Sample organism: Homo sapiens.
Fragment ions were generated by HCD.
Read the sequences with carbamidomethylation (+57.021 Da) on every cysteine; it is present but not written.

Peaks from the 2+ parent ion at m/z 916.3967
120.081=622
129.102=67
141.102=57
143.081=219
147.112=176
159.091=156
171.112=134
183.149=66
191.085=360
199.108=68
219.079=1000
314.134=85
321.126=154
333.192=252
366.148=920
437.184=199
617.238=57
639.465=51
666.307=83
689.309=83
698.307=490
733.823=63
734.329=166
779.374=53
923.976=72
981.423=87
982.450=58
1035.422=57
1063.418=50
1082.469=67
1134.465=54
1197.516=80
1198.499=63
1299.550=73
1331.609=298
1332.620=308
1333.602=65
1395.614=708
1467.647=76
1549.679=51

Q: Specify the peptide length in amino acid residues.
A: Length: 16 residues.

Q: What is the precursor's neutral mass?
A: Multiplying (m/z − 1.00728) by 2 gives a neutral mass of 1830.779 Da.

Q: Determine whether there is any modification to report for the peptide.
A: Reportable modification: yes; oxidation on M11.

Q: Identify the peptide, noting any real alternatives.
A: {"SMFAPTDTSDM[Oxidation]EAVWK": 0.99}

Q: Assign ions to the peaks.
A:
- b2+, 219.079
- b3+, 366.148
- y12+, 1395.614
- imm. F, 120.081
- y12++, 698.307
- a2+, 191.085
- y12-CH4SO+ isotope, 1332.620
- y12-CH4SO+, 1331.609
- y2+, 333.192
- b4+, 437.184
- y1+, 147.112
- imm. W, 159.091
- int AV, 171.112
- y8+, 981.423
- int PTD, 314.134
- y12-H2O++, 689.309
- y12-CH4SO++, 666.307
- y10+, 1197.516
- int PT, 199.108
- y1-H2O+, 129.102
- y9+, 1082.469
- y13++, 733.823
- int PTDTSD, 617.238
- y6+, 779.374

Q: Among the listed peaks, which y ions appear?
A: y1, y2, y6, y8, y9, y10, y12 and y13.